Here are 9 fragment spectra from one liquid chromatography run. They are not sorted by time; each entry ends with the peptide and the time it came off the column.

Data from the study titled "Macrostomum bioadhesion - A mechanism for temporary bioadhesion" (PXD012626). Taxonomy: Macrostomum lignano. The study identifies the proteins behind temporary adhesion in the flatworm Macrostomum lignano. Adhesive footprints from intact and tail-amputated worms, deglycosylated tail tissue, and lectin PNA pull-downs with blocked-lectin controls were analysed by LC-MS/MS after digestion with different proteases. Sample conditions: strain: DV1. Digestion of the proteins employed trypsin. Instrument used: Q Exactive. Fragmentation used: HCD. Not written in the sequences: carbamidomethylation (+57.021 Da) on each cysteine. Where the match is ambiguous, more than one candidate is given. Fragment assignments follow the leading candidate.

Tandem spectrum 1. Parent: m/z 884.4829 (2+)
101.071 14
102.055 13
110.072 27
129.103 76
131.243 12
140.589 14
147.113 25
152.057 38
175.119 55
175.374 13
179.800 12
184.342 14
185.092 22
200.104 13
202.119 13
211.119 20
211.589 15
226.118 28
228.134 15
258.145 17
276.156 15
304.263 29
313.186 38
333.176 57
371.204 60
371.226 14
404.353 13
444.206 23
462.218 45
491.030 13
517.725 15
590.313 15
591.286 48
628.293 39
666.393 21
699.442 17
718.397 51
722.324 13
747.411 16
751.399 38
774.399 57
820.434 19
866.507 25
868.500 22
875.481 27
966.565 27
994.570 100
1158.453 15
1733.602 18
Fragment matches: 994.570 (b9), 129.103 (y1-H2O), 371.204 (b3), 333.176 (y3), 774.399 (y7), 718.397 (b13++), 462.218 (y4), 628.293 (internal PSKEGE), 313.186 (internal PSK), 875.481 (precursor-H2O++), 147.113 (y1), 866.507 (b8), 444.206 (y4-H2O), 666.393 (b6), 258.145 (y2-H2O), 590.313 (y5), 276.156 (y2), 101.071 (immonium Q), 102.055 (immonium E)
Rank 1: (ac)-TARPVVTVQPSKEGEK
Assignment confidence: secure
Retention time: 23.2 min

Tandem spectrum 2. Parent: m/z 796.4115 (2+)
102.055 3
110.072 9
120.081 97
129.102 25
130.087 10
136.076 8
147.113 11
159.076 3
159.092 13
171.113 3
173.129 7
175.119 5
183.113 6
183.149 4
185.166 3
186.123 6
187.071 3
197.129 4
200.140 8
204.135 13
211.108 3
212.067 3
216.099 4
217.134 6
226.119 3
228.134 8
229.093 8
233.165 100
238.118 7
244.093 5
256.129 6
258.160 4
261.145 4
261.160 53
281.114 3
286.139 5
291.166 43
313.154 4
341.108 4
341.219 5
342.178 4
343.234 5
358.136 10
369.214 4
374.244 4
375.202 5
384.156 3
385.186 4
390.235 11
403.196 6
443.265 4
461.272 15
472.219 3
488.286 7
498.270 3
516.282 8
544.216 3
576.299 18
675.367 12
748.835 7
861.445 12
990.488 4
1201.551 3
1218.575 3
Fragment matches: 233.165 (a2), 120.081 (immonium F), 261.160 (b2), 291.166 (y3), 129.102 (y1-H2O), 576.299 (y6), 461.272 (y5), 204.135 (y2), 159.092 (immonium W), 675.367 (y7), 861.445 (y8), 390.235 (y4), 147.113 (y1), 358.136 (internal NNE), 130.087 (y1-NH3), 228.134 (internal IN), 229.093 (internal NN), 200.140 (internal IN-CO), 488.286 (b4), 186.123 (y2-H2O), 286.139 (internal VDA), 244.093 (internal NE), 375.202 (internal FIN), 990.488 (y9), 443.265 (y5-H2O), 374.244 (b3), 342.178 (internal INN), 216.099 (internal NE-CO), 1218.575 (y11), 159.076 (internal DA-CO), 171.113 (internal AV), 187.071 (internal DA), 1201.551 (y11-NH3), 472.219 (internal WVDA), 102.055 (immonium E), 544.216 (internal NNEW)
Rank 1: LFINNEWVDAVSGK
Assignment confidence: secure
Retention time: 50.3 min

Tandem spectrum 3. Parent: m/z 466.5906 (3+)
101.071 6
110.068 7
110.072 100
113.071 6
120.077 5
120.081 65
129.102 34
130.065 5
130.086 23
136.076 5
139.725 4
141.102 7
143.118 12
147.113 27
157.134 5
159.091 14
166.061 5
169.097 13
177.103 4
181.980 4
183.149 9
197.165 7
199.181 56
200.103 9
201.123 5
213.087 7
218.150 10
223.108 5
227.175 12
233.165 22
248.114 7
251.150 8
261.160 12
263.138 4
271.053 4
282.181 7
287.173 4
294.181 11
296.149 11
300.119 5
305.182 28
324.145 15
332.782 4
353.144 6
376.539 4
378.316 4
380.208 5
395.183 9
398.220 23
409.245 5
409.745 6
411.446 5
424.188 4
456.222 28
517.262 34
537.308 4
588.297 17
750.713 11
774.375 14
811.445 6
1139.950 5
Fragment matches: 110.072 (immonium H), 120.081 (immonium F), 199.181 (a2), 517.262 (y5), 129.102 (y1-H2O), 305.182 (y3), 456.222 (y8++), 147.113 (y1), 398.220 (internal FIH), 130.086 (y1-NH3), 233.165 (internal LF-CO), 588.297 (y6), 324.145 (internal HW), 774.375 (y7), 159.091 (immonium W), 169.097 (internal AP), 227.175 (b2), 261.160 (internal LF), 296.149 (internal HW-CO), 218.150 (y2), 395.183 (internal HWA), 251.150 (internal IH), 213.087 (internal PD), 141.102 (internal AP-CO), 201.123 (y2-NH3), 300.119 (internal PDS), 287.173 (y3-H2O)
Rank 1: LLFIHWAPDSAK
Assignment confidence: secure
Retention time: 45.2 min

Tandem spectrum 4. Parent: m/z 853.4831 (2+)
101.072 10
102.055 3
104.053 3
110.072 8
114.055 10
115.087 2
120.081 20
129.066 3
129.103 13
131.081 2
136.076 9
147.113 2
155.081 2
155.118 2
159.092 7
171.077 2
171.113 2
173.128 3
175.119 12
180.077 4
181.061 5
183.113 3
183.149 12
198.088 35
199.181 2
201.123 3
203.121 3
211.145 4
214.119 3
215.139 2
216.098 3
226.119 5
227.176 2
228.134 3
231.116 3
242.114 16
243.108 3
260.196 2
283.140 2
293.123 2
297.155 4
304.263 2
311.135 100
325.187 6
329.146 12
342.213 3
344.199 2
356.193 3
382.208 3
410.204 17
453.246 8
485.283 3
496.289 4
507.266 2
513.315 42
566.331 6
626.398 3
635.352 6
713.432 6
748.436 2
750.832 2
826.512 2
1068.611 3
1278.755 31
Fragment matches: 311.135 (b3-H2O), 513.315 (y4), 198.088 (internal QS-H2O), 1278.755 (y11), 410.204 (b4-H2O), 242.114 (b2), 175.119 (y1), 183.149 (internal PI-CO), 329.146 (b3), 114.055 (b1), 101.072 (immonium Q), 453.246 (internal PINQ), 566.331 (internal PINQL), 713.432 (y6), 325.187 (internal PIN), 226.119 (internal PQ), 496.289 (y4-NH3), 211.145 (internal PI), 1068.611 (y9), 228.134 (internal IN), 626.398 (y5), 201.123 (internal LS), 183.113 (internal LS-H2O), 173.128 (internal LS-CO), 214.119 (a2), 356.193 (internal INQ), 243.108 (internal NQ), 216.098 (internal QS), 826.512 (y7)
Rank 1: (ac)-AQSVPINQLSIPQLR
Assignment confidence: secure
Retention time: 52.1 min

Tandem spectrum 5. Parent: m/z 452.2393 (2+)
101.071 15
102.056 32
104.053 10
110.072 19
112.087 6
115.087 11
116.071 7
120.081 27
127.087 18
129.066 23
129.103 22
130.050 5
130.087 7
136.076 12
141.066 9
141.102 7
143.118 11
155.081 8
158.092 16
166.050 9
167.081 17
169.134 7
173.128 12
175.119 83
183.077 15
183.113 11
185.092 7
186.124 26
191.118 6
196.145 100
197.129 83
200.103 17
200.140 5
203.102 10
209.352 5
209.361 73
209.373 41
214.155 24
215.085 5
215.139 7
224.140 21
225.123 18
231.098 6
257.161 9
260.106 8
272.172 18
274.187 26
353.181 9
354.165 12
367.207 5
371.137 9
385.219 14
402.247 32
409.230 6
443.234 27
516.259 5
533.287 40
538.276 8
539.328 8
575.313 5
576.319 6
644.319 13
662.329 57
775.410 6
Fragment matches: 175.119 (y1), 662.329 (y5), 533.287 (y4), 402.247 (y3), 102.056 (immonium E), 443.234 (precursor-H2O++), 274.187 (y2), 214.155 (a2), 224.140 (b2-H2O), 225.123 (b2-NH3), 158.092 (y1-NH3), 101.071 (a1), 385.219 (y3-NH3), 644.319 (y5-H2O), 354.165 (b3-NH3), 104.053 (immonium M), 257.161 (y2-NH3), 353.181 (b3-H2O), 775.410 (y6), 112.087 (immonium R-NH3), 516.259 (y4-NH3)
Rank 1: QLEMQVR
Assignment confidence: secure
Retention time: 25.6 min

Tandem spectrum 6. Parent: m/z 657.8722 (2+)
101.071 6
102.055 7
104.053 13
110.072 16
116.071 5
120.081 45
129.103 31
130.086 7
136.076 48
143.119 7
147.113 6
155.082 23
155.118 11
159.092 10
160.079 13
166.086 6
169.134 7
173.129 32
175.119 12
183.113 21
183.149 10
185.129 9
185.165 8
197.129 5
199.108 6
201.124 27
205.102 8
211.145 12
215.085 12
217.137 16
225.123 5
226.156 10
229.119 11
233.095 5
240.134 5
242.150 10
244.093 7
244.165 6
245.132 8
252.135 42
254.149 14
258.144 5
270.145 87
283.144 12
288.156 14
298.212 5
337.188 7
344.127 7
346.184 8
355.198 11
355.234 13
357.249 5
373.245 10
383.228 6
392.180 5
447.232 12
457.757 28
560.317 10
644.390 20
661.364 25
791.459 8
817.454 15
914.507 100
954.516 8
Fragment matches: 914.507 (y10), 270.145 (b3-H2O), 173.129 (a2), 457.757 (y10++), 201.124 (b2), 661.364 (y7), 155.082 (internal PG), 183.113 (b2-H2O), 817.454 (y9), 254.149 (internal PGV), 288.156 (b3), 175.119 (y1), 447.232 (y5), 211.145 (internal LP), 355.198 (internal SLPG), 183.149 (internal LP-CO), 560.317 (y6), 346.184 (y4), 383.228 (b4-H2O), 240.134 (internal GVT-H2O), 258.144 (internal GVT)
Rank 1: LSSLPGVTLTGGGR
Assignment confidence: secure
Retention time: 37.1 min

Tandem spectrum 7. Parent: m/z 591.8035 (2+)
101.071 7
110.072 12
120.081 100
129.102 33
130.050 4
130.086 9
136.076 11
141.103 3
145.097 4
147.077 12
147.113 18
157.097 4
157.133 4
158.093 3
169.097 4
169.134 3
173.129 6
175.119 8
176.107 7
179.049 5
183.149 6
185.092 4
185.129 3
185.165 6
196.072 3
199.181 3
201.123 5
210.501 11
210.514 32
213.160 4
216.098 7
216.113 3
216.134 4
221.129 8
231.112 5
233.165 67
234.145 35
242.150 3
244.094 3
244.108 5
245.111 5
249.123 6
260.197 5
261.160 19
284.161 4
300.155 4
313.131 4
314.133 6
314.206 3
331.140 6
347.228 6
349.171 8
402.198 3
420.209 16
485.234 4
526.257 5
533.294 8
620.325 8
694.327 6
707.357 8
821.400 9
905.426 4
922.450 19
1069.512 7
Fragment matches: 120.081 (immonium F), 233.165 (a2), 234.145 (y2), 129.102 (y1-H2O), 922.450 (y9), 261.160 (b2), 147.113 (y1), 420.209 (y4), 821.400 (y8), 130.086 (y1-NH3), 349.171 (y3), 533.294 (y5), 620.325 (y6), 707.357 (y7), 221.129 (internal FT-CO), 216.098 (internal TN), 1069.512 (y10), 173.129 (internal SL-CO), 249.123 (internal FT), 201.123 (internal SL), 526.257 (y10-H2O++), 231.112 (internal FT-H2O), 157.133 (internal LA-CO), 905.426 (y9-NH3), 216.134 (y2-H2O), 300.155 (internal LAD), 402.198 (y4-H2O), 185.129 (internal LA)
Rank 1: IFTNSSLADSK
Assignment confidence: secure
Retention time: 27.0 min

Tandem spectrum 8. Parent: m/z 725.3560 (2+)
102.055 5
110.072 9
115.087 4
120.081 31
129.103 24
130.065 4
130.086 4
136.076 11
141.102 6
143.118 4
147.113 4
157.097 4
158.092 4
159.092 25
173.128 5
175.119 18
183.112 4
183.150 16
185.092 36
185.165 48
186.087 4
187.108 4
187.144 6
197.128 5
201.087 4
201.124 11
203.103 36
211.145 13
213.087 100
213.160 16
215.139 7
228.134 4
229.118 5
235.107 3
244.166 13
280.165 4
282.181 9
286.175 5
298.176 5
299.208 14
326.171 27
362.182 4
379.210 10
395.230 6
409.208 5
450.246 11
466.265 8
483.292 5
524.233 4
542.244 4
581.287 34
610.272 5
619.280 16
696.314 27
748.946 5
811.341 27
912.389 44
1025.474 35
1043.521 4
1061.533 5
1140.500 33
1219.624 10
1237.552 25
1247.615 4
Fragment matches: 213.087 (internal PD), 185.165 (a2), 912.389 (y8), 185.092 (internal PD-CO), 1025.474 (y9), 581.287 (y5), 1140.500 (y10), 120.081 (immonium F), 811.341 (y7), 326.171 (internal LPD), 696.314 (y6), 1237.552 (y11), 175.119 (y1), 619.280 (y11++), 213.160 (b2), 183.150 (internal LP-CO), 211.145 (internal LP), 201.124 (internal DL-CO), 450.246 (y4), 379.210 (y3), 215.139 (internal LT), 187.144 (internal LT-CO), 229.118 (internal DL), 197.128 (internal LT-H2O), 610.272 (y11-H2O++), 158.092 (y1-NH3), 362.182 (y3-NH3), 542.244 (internal PDLTD)
Rank 1: VLPDLTDDMAGFR
Assignment confidence: secure
Retention time: 48.0 min

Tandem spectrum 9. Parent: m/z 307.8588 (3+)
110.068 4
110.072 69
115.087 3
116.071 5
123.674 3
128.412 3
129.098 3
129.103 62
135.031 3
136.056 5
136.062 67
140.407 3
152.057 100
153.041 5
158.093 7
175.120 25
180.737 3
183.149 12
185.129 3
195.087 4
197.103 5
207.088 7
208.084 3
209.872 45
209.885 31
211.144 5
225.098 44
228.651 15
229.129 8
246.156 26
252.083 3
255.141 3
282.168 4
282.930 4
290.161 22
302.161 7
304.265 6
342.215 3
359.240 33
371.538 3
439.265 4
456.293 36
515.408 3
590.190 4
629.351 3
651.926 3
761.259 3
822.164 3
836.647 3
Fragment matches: 110.072 (immonium H), 225.098 (b2), 456.293 (y4), 359.240 (y3), 246.156 (y2), 175.120 (y1), 228.651 (y4++), 229.129 (y2-NH3), 207.088 (b2-H2O), 158.093 (y1-NH3), 197.103 (a2), 439.265 (y4-NH3), 282.168 (b5++), 342.215 (y3-NH3)
Rank 1: HSLKPLAR
Assignment confidence: secure
Retention time: 16.5 min